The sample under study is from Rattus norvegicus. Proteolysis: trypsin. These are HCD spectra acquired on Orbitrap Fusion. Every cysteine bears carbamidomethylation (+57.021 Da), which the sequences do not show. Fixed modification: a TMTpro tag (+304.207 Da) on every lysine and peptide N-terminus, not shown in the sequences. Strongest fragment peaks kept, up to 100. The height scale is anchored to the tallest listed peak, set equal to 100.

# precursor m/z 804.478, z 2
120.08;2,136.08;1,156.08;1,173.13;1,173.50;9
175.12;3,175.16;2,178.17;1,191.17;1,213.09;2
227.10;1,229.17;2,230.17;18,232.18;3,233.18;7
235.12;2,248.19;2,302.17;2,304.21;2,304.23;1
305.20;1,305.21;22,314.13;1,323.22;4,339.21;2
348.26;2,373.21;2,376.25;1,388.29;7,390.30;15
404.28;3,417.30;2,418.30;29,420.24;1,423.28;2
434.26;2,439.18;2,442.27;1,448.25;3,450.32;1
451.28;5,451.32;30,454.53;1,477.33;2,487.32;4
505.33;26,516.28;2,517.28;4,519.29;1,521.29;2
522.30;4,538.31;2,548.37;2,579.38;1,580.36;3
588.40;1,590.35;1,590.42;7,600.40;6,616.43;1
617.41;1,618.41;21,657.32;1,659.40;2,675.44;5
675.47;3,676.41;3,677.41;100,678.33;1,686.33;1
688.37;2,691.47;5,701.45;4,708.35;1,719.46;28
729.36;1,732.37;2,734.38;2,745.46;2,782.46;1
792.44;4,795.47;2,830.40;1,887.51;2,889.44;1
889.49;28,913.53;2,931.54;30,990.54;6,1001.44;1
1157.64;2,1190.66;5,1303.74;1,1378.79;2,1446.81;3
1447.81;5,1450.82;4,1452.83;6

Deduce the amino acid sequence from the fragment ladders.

The uncharged mass of the precursor at m/z 804.478 (2+) is 1606.941 Da.

For the y series, read from the C-terminus and start from water plus a proton (19.018):
y1 451.32: +432.30 = K(+304.21)
y2 580.36: +129.04 = E
y3 677.41: +97.05 = P
y4 792.44: +115.03 = D
y5 889.49: +97.05 = P
y6 990.54: +101.05 = T
y8 1190.66: +200.12 = a gap (could be L/I + S, or T + V, in either order)
Gap between the last y ion and the whole peptide (MH+): 417.29 = L/I with the terminal +304.21

b ladder (N-terminus first), start = proton (1.007):
b1 418.30: +417.29 = L/I with the terminal +304.21
b2 505.33: +87.03 = S
b3 618.41: +113.08 = L/I
b4 719.46: +101.05 = T
b6 931.54: +212.08 = a gap (could be D + P, in either order)
b8 1157.64: +226.10 = a gap (could be E + P, in either order)
Step from the last b ion to MH+ less water: 432.30 = K(+304.21)

LSLTPDPEK is the matched peptide, and its calculated mass is 1606.943 Da. The mass differences alone cannot distinguish L from I.

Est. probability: 99%
Fragment assignments:
677.41 → y3+
451.32 → y1+
931.54 → b6+
418.30 → b1+
889.49 → y5+
719.46 → b4+
505.33 → b2+
305.21 → whole tag
618.41 → b3+
390.30 → a1+
590.42 → a3+
990.54 → y6+
600.40 → b3-H2O+
1190.66 → y8+
691.47 → a4+
792.44 → y4+
701.45 → b4-H2O+
487.32 → b2-H2O+
580.36 → y2+
213.09 → int(PD)
795.47 → prec-H2O++
913.53 → b6-H2O+
659.40 → y3-H2O+
477.33 → a2+
439.18 → int(PDPE)
1157.64 → b8+
302.17 → int(SLT)
227.10 → int(PE)
314.13 → int(TPD)